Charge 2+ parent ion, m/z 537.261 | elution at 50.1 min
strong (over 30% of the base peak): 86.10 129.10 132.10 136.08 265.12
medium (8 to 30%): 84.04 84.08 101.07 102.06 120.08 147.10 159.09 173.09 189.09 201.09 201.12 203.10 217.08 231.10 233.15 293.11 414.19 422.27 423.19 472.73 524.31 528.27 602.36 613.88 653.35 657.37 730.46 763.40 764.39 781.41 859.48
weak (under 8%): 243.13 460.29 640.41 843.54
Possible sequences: {"YEQEKYTL": "99%"}
Modified residues: none | Share of listed intensity explained: 55% | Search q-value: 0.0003 | Protein match: Protein Spindly (SPDL1, Q96EA4) | Residues: 55-62 | Neutral mass: 1072.507 Da | Stretches of unproven order: Y1-E2, K5-Y6
Ions assigned: {"y1": 132.10, "y2": 233.15, "y4": 524.31, "y5": 653.35, "y6": 781.41, "b2": 293.11, "y6-H2O": 763.40, "y6-NH3": 764.39, "a2": 265.12, "Imm-E-H2O": 84.04, "Imm-K-NH3": 84.08, "Imm-L/I": 86.10, "Imm-Q": 101.07, "Imm-E": 102.06, "Imm-Y": 136.08}

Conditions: The sample was prepared from Homo sapiens. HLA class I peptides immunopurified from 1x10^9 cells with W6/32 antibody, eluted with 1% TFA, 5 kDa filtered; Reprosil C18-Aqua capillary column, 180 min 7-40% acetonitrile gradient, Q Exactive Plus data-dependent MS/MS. Experimental condition: strain: HMy2.C1R transfected with HLA-B*40:02; material: B lymphoblastoid cells; extract: HLA class I-bound peptides (W6/32 immunoaffinity, acid elution). Data were acquired on peptides that had not been treated with a protease. Precursors were fragmented using HCD.